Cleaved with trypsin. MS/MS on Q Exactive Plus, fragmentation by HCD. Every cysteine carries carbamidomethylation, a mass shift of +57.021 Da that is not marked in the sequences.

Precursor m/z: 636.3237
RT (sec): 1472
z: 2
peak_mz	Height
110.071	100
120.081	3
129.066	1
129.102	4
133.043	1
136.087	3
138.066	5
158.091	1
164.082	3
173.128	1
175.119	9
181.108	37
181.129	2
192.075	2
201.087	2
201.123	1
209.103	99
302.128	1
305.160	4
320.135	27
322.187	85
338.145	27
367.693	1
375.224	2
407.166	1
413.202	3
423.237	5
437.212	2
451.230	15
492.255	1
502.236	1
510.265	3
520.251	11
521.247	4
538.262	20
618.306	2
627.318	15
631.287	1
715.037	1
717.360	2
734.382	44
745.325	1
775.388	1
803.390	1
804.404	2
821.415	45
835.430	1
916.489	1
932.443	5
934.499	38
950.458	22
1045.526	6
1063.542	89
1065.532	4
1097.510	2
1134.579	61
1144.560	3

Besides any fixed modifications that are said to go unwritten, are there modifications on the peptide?
No reportable modification.

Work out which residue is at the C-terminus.
It is arginine (R).

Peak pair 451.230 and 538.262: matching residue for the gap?
The spacing of 87.032 matches serine (S), whose residue mass is 87.032.

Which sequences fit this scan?
1. HAELSPVTDFR (prob. 0.99)

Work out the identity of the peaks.
110.071 → imm(H)
120.081 → imm(F)
158.091 → y1-NH3
173.128 → internal LS-CO
175.119 → y1
181.108 → a2
201.087 → internal AE
201.123 → internal LS
209.103 → b2
305.160 → y2-NH3
320.135 → b3-H2O
322.187 → y2
338.145 → b3
367.693 → b7++
413.202 → internal PVTD
423.237 → a4
437.212 → y3
451.230 → b4
510.265 → a5
520.251 → b5-H2O
538.262 → b5
627.318 → precursor-H2O++
717.360 → y6-NH3
734.382 → b7
821.415 → y7
835.430 → b8
916.489 → y8-H2O
932.443 → b9-H2O
934.499 → y8
950.458 → b9
1045.526 → y9-H2O
1063.542 → y9
1134.579 → y10

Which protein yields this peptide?
Splicing factor U2AF 35 kDa subunit (U2AF1, Q01081), residues 141 to 151.